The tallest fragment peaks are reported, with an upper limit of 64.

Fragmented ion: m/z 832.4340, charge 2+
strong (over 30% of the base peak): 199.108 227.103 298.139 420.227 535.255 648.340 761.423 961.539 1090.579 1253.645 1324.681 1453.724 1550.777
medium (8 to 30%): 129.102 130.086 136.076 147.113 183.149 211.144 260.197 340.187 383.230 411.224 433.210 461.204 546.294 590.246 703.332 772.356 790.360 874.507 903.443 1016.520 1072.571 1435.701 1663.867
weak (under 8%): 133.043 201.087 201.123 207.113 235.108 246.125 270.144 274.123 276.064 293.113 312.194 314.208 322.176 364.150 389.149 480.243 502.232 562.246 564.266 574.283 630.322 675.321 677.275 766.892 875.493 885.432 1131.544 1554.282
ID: IPEAYESLILDC[Carbamidomethyl]LK
Conf.: secure, 99%
Calculated monoisotopic mass: 1662.8539 Da | Error: -0.2 ppm | Share of listed intensity explained: 96% | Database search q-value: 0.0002
Marked peaks: 147.113 = y1 | 260.197 = y2 | 420.227 = y3 | 535.255 = y4 | 648.340 = y5 | 761.423 = y6 | 874.507 = y7 | 961.539 = y8 | 1090.579 = y9 | 1253.645 = y10 | 1324.681 = y11 | 1453.724 = y12 | 1550.777 = y13 | 211.144 = b2 | 340.187 = b3 | 411.224 = b4 | 574.283 = b5 | 703.332 = b6 | 790.360 = b7 | 903.443 = b8 | 1016.520 = b9 | 129.102 = y1-H2O | 130.086 = y1-NH3 | 630.322 = y5-H2O | 1072.571 = y9-H2O | 1435.701 = y12-H2O | 766.892 = y13-H2O++ | 322.176 = b3-H2O | 772.356 = b7-H2O | 885.432 = b8-H2O | 183.149 = a2 | 312.194 = a3 | 383.230 = a4 | 546.294 = a5 | 1663.867 = precursor | 199.108 = int. PE-CO | 201.087 = int. EA | 201.123 = int. SL | 207.113 = int. AY-CO | 227.103 = int. PE | 235.108 = int. AY | 246.125 = int. C[Carbamidomethyl]L-CO | 274.123 = int. C[Carbamidomethyl]L | 276.064 = int. DC[Carbamidomethyl] | 293.113 = int. YE | 298.139 = int. PEA | 314.208 = int. SLI | 364.150 = int. EAY | 389.149 = int. LDC[Carbamidomethyl] | 461.204 = int. PEAY | 502.232 = int. ILDC[Carbamidomethyl] | 590.246 = int. PEAYE | 677.275 = int. PEAYES | 133.043 = imm(C(cam)) | 136.076 = imm(Y)

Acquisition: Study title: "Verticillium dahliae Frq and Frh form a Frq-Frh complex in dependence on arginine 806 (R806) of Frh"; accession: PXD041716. organism=Verticillium dahliae JR2. Mycelia grown 2 days in simulated xylem medium in light; GFP-trap pull-down; chloroform-methanol extraction; trypsin digestion with RapiGest; StageTip cleanup; LC-MS/MS on Q Exactive HF (HCD); MaxQuant/Perseus label-free analysis. Experimental condition: strain: JR2; material: mycelium; medium: simulated xylem medium; time: 2 days; extract: GFP pull-down eluate. The protease used was trypsin. What were the spectra measured on? Q Exactive HF. Charge deconvolution was applied to those fragments whose charge was readable.